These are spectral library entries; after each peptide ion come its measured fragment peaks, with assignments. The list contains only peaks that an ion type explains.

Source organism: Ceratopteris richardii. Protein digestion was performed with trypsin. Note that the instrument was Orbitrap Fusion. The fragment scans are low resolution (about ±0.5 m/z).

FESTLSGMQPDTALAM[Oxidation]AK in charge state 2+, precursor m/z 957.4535
436.02 | 59 <y4> / 620.19 | 85 <y6> / 721.26 | 81 <y7> / 819.49 | 124 <y16++> / 825.21 | 48 <a8> / 835.29 | 112 <b8-H2O> /
853.21 | 102 <b8> / 854.24 | 46 <b8 M+1> / 933.20 | 1000 <y9> / 934.27 | 461 <y9 M+1> / 948.26 | 143 <parent-H2O++> / 963.23 | 62 <b9-H2O> /
964.23 | 125 <b9-NH3> / 981.37 | 76 <b9> / 1044.28 | 59 <y10-NH3> / 1061.38 | 270 <y10> / 1062.32 | 165 <y10 M+1> / 1192.39 | 108 <y11> /
1193.38 | 67 <b11> / 1249.39 | 197 <y12> / 1250.27 | 186 <y12 M+1> / 1336.41 | 411 <y13> / 1337.27 | 257 <y13 M+1>
Estimated confidence: very high, 99%